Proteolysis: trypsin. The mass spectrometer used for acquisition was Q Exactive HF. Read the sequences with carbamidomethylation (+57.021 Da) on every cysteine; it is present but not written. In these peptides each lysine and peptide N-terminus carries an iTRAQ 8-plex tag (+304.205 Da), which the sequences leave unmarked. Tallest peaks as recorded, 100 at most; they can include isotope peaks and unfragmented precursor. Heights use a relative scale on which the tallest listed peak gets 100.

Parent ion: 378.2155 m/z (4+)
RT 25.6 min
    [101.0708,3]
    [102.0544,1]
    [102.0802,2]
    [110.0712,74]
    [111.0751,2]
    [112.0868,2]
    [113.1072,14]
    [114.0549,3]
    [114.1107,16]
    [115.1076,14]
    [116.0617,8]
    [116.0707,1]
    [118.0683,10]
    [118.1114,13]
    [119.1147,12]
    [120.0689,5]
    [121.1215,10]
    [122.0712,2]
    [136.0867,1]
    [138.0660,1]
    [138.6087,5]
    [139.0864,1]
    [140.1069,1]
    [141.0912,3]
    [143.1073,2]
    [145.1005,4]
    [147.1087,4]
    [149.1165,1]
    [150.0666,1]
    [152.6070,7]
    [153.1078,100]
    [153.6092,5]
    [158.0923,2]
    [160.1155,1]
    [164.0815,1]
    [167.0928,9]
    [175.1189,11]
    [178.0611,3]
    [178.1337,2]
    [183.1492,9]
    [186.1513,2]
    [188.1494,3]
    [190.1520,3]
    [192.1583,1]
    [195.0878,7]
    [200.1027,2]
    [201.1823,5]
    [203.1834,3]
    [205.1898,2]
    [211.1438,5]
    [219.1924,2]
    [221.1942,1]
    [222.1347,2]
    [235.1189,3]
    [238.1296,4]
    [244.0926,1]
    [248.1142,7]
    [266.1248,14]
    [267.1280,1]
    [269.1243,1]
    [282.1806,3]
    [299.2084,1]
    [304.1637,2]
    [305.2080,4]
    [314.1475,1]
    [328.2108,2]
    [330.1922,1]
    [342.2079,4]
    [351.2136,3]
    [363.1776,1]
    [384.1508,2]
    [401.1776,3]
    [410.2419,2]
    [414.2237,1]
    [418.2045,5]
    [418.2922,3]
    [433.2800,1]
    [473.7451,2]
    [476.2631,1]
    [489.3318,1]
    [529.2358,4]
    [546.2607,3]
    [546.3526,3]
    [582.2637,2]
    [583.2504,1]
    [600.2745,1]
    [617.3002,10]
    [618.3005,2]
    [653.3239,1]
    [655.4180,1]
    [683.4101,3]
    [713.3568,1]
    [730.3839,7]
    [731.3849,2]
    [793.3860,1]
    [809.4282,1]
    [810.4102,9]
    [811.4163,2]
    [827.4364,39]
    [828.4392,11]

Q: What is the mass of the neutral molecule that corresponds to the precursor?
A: It is 1508.833 Da, since (m/z − 1.00728) × 4 gives that value.

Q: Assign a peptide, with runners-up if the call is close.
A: IAGHPLAQNER (near certain)

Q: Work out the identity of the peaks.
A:
Q immonium	101.07
E immonium	102.05
H immonium	110.07
H immonium M+1	111.08
R-NH3 immonium	112.09
reporter ion	113.11
reporter ion	114.11
reporter ion	115.11
reporter ion	118.11
reporter ion	119.11
reporter ion	121.12
y1-NH3	158.09
int. GH-CO	167.09
y1	175.12
int. PL-CO	183.15
int. GH	195.09
int. AQ	200.10
int. PL	211.14
int. HP	235.12
int. NE	244.09
int. AGH	266.12
int. AGH M+1	267.13
int. PLA	282.18
y2	304.16
int. AQN	314.15
b4++	342.21
int. AGHP	363.18
y3-NH3	401.18
int. PLAQ	410.24
y7++	414.22
y3	418.20
b1	418.29
y8-H2O++	473.75
b2	489.33
y4-NH3	529.24
y4	546.26
b3	546.35
y5-NH3	600.27
y5	617.30
y5 M+1	618.30
int. PLAQNE	653.32
a4	655.42
b4	683.41
y6-NH3	713.36
y6	730.38
y6 M+1	731.38
y7-H2O	809.43
y7-NH3	810.41
y7-NH3 M+1	811.42
y7	827.44
y7 M+1	828.44

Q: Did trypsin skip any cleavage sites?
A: None present.

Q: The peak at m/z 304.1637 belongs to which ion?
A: Peak m/z 304.1637 -> y2: the last 2 residues (ER), charge 1+.

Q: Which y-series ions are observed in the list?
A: y1, y2, y3, y4, y5, y6 and y7.

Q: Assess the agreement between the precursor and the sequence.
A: A theoretical m/z of 378.2164 puts the error at -2.5 ppm.